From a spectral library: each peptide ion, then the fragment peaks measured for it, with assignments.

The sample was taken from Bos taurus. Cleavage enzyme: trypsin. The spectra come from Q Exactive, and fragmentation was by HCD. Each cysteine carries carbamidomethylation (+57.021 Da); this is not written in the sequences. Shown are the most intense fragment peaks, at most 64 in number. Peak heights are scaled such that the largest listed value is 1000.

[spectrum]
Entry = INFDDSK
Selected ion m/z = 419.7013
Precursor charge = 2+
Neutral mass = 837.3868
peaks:
mz[147.113]=411 <y1>,
mz[149.024]=739,
mz[155.118]=229,
mz[156.078]=64,
mz[157.098]=73,
mz[167.081]=65,
mz[173.129]=66,
mz[175.120]=127,
mz[183.113]=169,
mz[185.092]=74,
mz[187.145]=105,
mz[195.077]=135,
mz[197.129]=212,
mz[199.108]=72,
mz[200.140]=103 <a2>,
mz[201.124]=135,
mz[203.102]=71,
mz[203.122]=86,
mz[211.109]=151 <b2-NH3>,
mz[212.103]=79,
mz[213.088]=97,
mz[215.140]=307,
mz[215.720]=487,
mz[215.746]=179,
mz[216.136]=178 <y2-H2O>,
mz[221.129]=124,
mz[225.098]=136,
mz[228.134]=257 <b2>,
mz[234.146]=625 <y2>,
mz[240.098]=73,
mz[243.134]=72,
mz[260.197]=100,
mz[262.121]=117 <internal NF>,
mz[263.104]=79 <internal FD>,
mz[278.154]=121,
mz[284.173]=66,
mz[303.966]=79,
mz[304.005]=82,
mz[331.163]=92 <y3-H2O>,
mz[349.173]=259 <y3>,
mz[367.198]=106,
mz[371.206]=157,
mz[374.204]=78,
mz[393.667]=72,
mz[464.200]=181 <y4>,
mz[478.235]=72,
mz[479.234]=93,
mz[487.290]=67,
mz[492.176]=63 <internal NFDD>,
mz[495.261]=62,
mz[564.295]=82,
mz[579.280]=83,
mz[590.316]=119,
mz[595.326]=139,
mz[606.321]=69,
mz[607.319]=70,
mz[611.269]=746 <y5>,
mz[619.346]=96,
mz[635.327]=246,
mz[692.354]=70,
mz[708.285]=487 <y6-NH3>,
mz[725.313]=1000 <y6>,
mz[736.372]=69,
mz[738.356]=199
Match probability: 99%

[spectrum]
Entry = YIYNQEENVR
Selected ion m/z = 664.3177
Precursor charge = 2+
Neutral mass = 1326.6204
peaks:
mz[147.113]=155,
mz[155.082]=157,
mz[173.092]=167,
mz[175.119]=76 <y1>,
mz[183.077]=109,
mz[185.165]=94,
mz[187.144]=59,
mz[201.087]=76,
mz[213.033]=74,
mz[221.092]=123,
mz[223.107]=63,
mz[226.155]=140,
mz[244.165]=628,
mz[249.160]=538 <a2>,
mz[251.102]=139,
mz[277.154]=171 <b2>,
mz[283.177]=73,
mz[301.187]=1000,
mz[304.000]=60,
mz[320.160]=95,
mz[377.202]=101,
mz[408.699]=82,
mz[414.271]=551,
mz[421.212]=78,
mz[480.695]=82,
mz[503.582]=55,
mz[517.274]=67 <y4>,
mz[520.791]=60,
mz[527.260]=73,
mz[533.702]=103,
mz[547.323]=193,
mz[561.324]=112,
mz[580.317]=57,
mz[581.947]=262,
mz[582.282]=223,
mz[587.951]=675,
mz[588.286]=492,
mz[588.621]=72,
mz[589.319]=115,
mz[601.265]=96,
mz[633.334]=76,
mz[636.783]=157,
mz[646.323]=175,
mz[672.360]=69,
mz[688.346]=80,
mz[689.384]=165,
mz[697.355]=221,
mz[734.844]=63,
mz[745.866]=59,
mz[754.870]=274,
mz[762.370]=88,
mz[770.477]=67,
mz[774.370]=128 <y6>,
mz[781.389]=64,
mz[790.389]=341,
mz[802.468]=62,
mz[825.915]=90,
mz[877.397]=200,
mz[888.413]=222 <y7>,
mz[902.349]=103,
mz[903.513]=71,
mz[1008.442]=180,
mz[1040.576]=85,
mz[1051.480]=555 <y8>
Match probability: 99%